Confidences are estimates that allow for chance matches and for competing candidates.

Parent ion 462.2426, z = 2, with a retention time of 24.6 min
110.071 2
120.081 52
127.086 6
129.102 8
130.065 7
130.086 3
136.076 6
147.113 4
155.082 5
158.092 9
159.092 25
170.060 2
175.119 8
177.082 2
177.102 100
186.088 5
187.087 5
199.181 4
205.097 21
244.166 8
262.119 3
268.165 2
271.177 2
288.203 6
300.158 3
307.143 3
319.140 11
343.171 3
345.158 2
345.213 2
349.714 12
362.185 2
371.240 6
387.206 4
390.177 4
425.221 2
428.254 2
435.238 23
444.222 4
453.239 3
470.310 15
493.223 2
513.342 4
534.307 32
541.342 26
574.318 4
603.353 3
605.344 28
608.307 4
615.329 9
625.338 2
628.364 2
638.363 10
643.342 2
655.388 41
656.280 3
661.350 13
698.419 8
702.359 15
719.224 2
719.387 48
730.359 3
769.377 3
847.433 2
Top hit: GFNAVM(ox)LR
Posterior probability: 99%
Molecular formula: C40H66N12O11S | Precursor error: +1.3 ppm | Bond coverage: 6 of 7 | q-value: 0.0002 | Measured neutral mass: 922.471 Da | Stretches of unproven order: G1-F2
Peaks accounted for:
110.071 2 none
120.081 52 immonium F
127.086 6 none
129.102 8 none
130.065 7 none
130.086 3 none
136.076 6 none
147.113 4 none
155.082 5 none
158.092 9 y1-NH3
159.092 25 none
170.060 2 none
175.119 8 y1
177.082 2 none
177.102 100 a2
186.088 5 NA internal
187.087 5 b2-H2O
199.181 4 none
205.097 21 b2
244.166 8 none
262.119 3 FN internal
268.165 2 none
271.177 2 y2-NH3
288.203 6 y2
300.158 3 none
307.143 3 none
319.140 11 b3
343.171 3 none
345.158 2 none
345.213 2 none
349.714 12 none
362.185 2 a4
371.240 6 y3-CH4SO
387.206 4 none
390.177 4 b4
425.221 2 y7-NH3++
428.254 2 none
435.238 23 y3
444.222 4 none
453.239 3 prec-H2O++
470.310 15 y4-CH4SO
493.223 2 none
513.342 4 none
534.307 32 y4
541.342 26 y5-CH4SO
574.318 4 none
603.353 3 none
605.344 28 y5
608.307 4 none
615.329 9 none
625.338 2 none
628.364 2 none
638.363 10 none
643.342 2 none
655.388 41 y6-CH4SO
656.280 3 none
661.350 13 none
698.419 8 none
702.359 15 y6-NH3
719.224 2 none
719.387 48 y6
730.359 3 none
769.377 3 none
847.433 2 none

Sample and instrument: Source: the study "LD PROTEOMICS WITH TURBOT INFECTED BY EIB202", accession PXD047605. In terms of species, the sample is from Scophthalmus maximus. Experimental condition: material: liver lipid droplets; time: 48 hours post-injection; treatment: PBS injection (control). Digestion: trypsin. Precursors were fragmented using HCD; instrument: Q Exactive HF.